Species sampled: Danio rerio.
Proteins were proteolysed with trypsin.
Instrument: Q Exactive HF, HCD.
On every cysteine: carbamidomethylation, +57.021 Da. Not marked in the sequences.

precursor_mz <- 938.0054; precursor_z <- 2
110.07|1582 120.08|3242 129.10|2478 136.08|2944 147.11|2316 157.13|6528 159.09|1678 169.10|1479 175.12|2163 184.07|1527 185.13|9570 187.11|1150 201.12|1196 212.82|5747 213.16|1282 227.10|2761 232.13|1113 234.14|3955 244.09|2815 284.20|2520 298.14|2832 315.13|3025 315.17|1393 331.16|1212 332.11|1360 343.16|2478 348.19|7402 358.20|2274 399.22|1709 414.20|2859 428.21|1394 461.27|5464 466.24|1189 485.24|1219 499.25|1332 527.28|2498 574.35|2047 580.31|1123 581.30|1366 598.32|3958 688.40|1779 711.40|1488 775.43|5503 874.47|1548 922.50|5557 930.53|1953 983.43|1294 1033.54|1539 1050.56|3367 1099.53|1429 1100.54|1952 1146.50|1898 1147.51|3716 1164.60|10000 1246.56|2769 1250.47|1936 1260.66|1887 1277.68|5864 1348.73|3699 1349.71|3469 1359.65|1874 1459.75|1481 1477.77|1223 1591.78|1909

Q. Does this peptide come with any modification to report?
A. No, there is none to report.

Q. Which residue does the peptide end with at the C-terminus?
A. Lysine, written K.

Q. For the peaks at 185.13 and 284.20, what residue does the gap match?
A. The gap amounts to 99.07; the matching residue is valine (V) at residue mass 99.07.

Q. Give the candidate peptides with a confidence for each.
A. AIVDQALNQFSNLLNSK, probability 0.99

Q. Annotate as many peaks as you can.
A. 120.08 (imm F), 129.10 (y1-18), 147.11 (y1), 157.13 (a2), 185.13 (b2), 213.16 (int(IV)), 234.14 (y2), 244.09 (int(DQ)), 284.20 (b3), 315.13 (int(DQA)), 315.17 (int(SNL)), 331.16 (y3-17), 343.16 (int(VDQ)), 348.19 (y3), 399.22 (b4), 414.20 (int(VDQA)), 428.21 (int(DQAL)), 461.27 (y4), 527.28 (b5), 574.35 (y5), 580.31 (b6-18), 581.30 (b6-17), 598.32 (b6), 688.40 (y6), 711.40 (b7), 775.43 (y7), 922.50 (y8), 1033.54 (y9-17), 1050.56 (y9), 1164.60 (y10), 1260.66 (y11-17), 1277.68 (y11), 1348.73 (y12), 1459.75 (y13-17)